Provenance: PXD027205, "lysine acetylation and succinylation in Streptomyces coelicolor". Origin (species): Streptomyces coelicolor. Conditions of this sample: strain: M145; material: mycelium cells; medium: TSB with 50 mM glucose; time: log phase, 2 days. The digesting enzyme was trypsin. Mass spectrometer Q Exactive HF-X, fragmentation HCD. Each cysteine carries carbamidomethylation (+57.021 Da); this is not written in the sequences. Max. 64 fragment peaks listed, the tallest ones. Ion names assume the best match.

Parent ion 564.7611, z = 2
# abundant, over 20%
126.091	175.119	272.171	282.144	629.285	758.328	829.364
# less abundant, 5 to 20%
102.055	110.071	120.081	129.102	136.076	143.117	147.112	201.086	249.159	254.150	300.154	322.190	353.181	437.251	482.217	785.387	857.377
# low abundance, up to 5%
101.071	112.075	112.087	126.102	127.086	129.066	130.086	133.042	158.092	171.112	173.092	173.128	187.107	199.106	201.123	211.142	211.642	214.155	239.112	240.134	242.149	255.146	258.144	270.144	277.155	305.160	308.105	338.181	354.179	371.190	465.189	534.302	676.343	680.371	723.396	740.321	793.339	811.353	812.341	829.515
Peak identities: 175.119 -> y1, 322.190 -> y2, 482.217 -> y3, 629.285 -> y4, 758.328 -> y5, 829.364 -> y6, 300.154 -> b2, 371.190 -> b3, 158.092 -> y1-NH3, 305.160 -> y2-NH3, 465.189 -> y3-NH3, 740.321 -> y5-H2O, 811.353 -> y6-H2O, 812.341 -> y6-NH3, 282.144 -> b2-H2O, 353.181 -> b3-H2O, 102.055 -> a1, 173.092 -> internal AE-CO, 201.086 -> internal AE, 214.155 -> internal K[+42.0106]A-CO, 242.149 -> internal K[+42.0106]A, 308.105 -> internal FC, 112.087 -> imm. R-NH3, 120.081 -> imm. F, 126.091 -> imm. K(ac)-NH3, 133.042 -> imm. C(cam), 143.117 -> imm. K(ac)
Rank 1: EK[+42.0106]AEFCFR - 0.99
Modified residues: acetylation on K2; Calculated monoisotopic mass: 1127.5070 Da; Bond coverage: 6 of 7; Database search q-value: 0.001; From protein: Ribonucleoside-diphosphate reductase subunit beta (nrdM, Q9K3C2); Protein positions: 146-153